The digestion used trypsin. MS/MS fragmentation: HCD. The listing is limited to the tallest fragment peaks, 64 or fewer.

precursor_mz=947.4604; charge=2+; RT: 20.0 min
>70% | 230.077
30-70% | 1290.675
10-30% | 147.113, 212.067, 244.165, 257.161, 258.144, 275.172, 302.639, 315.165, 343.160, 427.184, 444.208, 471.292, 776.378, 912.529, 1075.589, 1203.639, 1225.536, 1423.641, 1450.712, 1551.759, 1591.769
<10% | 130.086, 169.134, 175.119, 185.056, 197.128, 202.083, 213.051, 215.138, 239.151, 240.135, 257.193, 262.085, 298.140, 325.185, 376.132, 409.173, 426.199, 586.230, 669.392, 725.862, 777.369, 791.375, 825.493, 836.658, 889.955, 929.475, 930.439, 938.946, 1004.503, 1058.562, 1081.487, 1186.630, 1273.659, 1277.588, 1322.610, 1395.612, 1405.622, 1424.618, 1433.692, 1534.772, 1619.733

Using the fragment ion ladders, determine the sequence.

The precursor at m/z 947.4604, charge 2+, has a neutral mass of 1892.906 Da.

Series: y; read from: C-terminus; start: water plus a proton (19.018):
y1 147.113: +128.095 = K
y2 275.172: +128.059 = Q
y4 471.292: +196.120 = possibly P + V
y6 669.392: +198.100 = possibly P + T
y7 825.493: +156.101 = R
y8 912.529: +87.036 = S
y9 1075.589: +163.060 = Y
y10 1203.639: +128.050 = Q
y11 1290.675: +87.036 = S
y12 1450.712: +160.037 = C(+57.02)
y13 1551.759: +101.047 = T
End of the y ladder to MH+: 342.15 = a gap (residues unknown)

b-ion series, N-terminus onward, starting at 1.007 (a proton):
b2 230.077: +229.070 = possibly D + N
b3 343.160: +113.083 = L/I
b4 444.208: +101.048 = T
b? 1225.536: +781.328 = a gap (residues unknown)
b? 1423.641: +198.105 = possibly P + T

Combined: [229.070]LTC(+57.02)SQYSR[198.105][196.120]QK. These steps give only the mass of each gap. Each L may be isoleucine.

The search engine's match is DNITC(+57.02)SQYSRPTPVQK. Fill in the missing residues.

DN accounts for the 229.070 gap (calc. 229.070).
PT accounts for the 198.105 gap (calc. 198.100).
PV accounts for the 196.120 gap (calc. 196.121).
Whole peptide: calculated 1892.905 Da, measured 1892.906.

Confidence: 99%
Fragment ions: 130.09 (y1-NH3); 147.11 (y1); 169.13 (PV-CO internal); 197.13 (PV internal); 202.08 (a2); 212.07 (b2-H2O); 213.05 (b2-NH3); 215.14 (IT internal); 230.08 (b2); 257.16 (y2-H2O); 258.14 (y2-NH3); 262.09 (TC(+57.02) internal); 275.17 (y2); 315.17 (a3); 325.19 (PVQ internal); 343.16 (b3); 426.20 (b4-H2O); 427.18 (b4-NH3); 444.21 (b4); 471.29 (y4); 586.23 (b5-H2O); 669.39 (y6); 725.86 (y12^2); 776.38 (y13^2); 825.49 (y7); 889.96 (y15^2); 912.53 (y8); 938.95 (p-NH3^2); 1058.56 (y9-NH3); 1075.59 (y9); 1186.63 (y10-NH3); 1203.64 (y10); 1225.54 (b10); 1273.66 (y11-NH3); 1290.68 (y11); 1405.62 (b12-H2O); 1423.64 (b12); 1433.69 (y12-NH3); 1450.71 (y12); 1551.76 (y13); 1619.73 (b14)